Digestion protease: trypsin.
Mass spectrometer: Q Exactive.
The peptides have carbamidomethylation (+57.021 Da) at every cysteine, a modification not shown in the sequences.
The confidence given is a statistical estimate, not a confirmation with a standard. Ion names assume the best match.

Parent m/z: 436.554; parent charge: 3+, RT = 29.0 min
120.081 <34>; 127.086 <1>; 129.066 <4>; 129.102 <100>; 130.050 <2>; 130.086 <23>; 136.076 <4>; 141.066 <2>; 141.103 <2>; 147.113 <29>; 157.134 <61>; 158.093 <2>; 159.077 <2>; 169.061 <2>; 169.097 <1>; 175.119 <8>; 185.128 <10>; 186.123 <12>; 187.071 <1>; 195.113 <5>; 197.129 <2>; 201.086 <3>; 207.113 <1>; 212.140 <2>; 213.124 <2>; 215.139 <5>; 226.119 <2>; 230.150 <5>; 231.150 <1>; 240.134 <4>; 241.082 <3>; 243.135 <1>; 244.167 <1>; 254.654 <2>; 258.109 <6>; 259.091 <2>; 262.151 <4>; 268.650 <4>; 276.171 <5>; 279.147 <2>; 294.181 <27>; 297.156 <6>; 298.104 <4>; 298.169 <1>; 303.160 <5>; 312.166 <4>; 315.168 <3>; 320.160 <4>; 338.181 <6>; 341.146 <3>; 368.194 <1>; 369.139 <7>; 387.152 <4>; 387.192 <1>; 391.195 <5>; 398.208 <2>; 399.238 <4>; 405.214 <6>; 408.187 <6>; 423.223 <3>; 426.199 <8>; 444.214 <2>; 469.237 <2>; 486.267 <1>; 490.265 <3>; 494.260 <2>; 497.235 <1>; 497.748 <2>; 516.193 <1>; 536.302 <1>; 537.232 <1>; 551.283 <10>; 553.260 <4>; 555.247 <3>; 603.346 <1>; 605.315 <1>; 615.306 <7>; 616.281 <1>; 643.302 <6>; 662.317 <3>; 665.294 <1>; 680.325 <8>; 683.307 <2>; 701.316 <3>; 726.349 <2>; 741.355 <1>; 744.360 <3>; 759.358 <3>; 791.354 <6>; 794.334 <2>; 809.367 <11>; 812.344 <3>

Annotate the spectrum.
147.11 [y1+ +K], 294.18 [y2+ +F], 423.22 [y3+ +E], 494.26 [y4+ +A], 551.28 [y5+ +G], 680.33 [y6+ +E], 809.37 [y7+ +E], 469.24 [y8++ +K], 497.75 [y9++ +G], 185.13 [b2+ +AL], 129.10 [y1-H2O+], 130.09 [y1-NH3+], 276.17 [y2-H2O+], 405.21 [y3-H2O+], 662.32 [y6-H2O+], 791.35 [y7-H2O+], 553.26 [y10-H2O++], 157.13 [a2+], 129.07 [internal GA], 159.08 [internal EG-CO], 169.06 [internal EG-H2O], 186.12 [internal GK], 187.07 [internal EG], 201.09 [internal AE], 215.14 [internal LE-CO], 241.08 [internal EE-H2O], 243.14 [internal LE], 258.11 [internal EGA], 259.09 [internal EE], 297.16 [internal EGK-H2O], 315.17 [internal EGK], 387.15 [internal EEGA], 120.08 [immonium F]

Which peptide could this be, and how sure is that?
ALEGKEEGAEFK, high